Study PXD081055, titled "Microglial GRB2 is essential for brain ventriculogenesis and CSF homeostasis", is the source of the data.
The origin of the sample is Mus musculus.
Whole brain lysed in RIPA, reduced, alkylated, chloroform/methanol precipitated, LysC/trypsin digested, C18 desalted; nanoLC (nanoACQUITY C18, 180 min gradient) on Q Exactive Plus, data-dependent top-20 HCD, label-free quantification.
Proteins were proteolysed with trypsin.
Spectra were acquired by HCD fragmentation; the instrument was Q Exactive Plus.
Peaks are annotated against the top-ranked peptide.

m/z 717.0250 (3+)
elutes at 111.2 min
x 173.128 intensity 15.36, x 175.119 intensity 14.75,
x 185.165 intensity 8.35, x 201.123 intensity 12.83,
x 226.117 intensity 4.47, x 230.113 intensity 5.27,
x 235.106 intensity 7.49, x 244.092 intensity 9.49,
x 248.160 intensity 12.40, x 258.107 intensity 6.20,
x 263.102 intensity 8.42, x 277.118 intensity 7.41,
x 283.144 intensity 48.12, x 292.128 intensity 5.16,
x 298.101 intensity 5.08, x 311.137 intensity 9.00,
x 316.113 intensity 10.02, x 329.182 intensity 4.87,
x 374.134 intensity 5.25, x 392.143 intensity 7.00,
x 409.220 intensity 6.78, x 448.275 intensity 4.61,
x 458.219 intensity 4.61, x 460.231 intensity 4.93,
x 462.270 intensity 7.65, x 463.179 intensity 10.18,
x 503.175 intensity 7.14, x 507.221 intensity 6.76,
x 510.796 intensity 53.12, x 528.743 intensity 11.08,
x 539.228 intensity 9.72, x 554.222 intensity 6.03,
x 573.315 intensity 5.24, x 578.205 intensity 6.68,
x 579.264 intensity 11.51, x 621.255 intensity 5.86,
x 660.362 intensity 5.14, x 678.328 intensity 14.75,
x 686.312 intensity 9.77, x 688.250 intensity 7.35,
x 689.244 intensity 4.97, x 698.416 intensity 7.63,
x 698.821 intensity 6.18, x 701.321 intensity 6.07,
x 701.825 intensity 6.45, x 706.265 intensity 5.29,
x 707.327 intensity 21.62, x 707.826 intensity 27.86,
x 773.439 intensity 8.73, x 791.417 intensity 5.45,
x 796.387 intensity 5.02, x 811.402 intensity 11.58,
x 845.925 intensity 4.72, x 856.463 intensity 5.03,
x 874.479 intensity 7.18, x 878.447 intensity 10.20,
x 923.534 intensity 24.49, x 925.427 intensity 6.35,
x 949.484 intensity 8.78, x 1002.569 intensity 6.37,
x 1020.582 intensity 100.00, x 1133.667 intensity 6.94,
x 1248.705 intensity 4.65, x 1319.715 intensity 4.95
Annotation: 248.160 (y2), 448.275 (y4), 698.416 (y6), 923.534 (y8), 462.270 (y8++), 1020.582 (y9), 510.796 (y9++), 1133.667 (y10), 1248.705 (y11), 1319.715 (y12), 660.362 (y12++), 311.137 (b2), 554.222 (b4), 1002.569 (y9-H2O), 283.144 (a2), 173.128 (int(LS-CO)), 201.123 (int(LS)), 226.117 (int(PQ)), 235.106 (int(DF-CO)), 244.092 (int(QD)), 263.102 (int(DF)), 277.118 (int(FE)), 292.128 (int(YQ)), 298.101 (int(EAD-H2O)), 316.113 (int(EAD)), 374.134 (int(DFE-H2O)), 392.143 (int(DFE)), 460.231 (int(PPQH)), 463.179 (int(DFEA)), 573.315 (int(PPQHL))
Interpretation: FYQDFEADIPPQHLSLTK
Posterior probability: 99%
Not ruled out: none close
Modifications: none
Elemental formula: C100H145N23O30
Calculated monoisotopic mass: 2148.0528 Da
Bonds covered: 10 of 17
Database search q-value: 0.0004
Source protein: Secretory carrier-associated membrane protein 5 (Scamp5, Q9JKD3)
Peptide ends: one end was not made by the enzyme
Stretches of unproven order: F1-Y2, Q3-D4, F5-E6, P11-Q12, H13-L14, S15-L16, T17-K18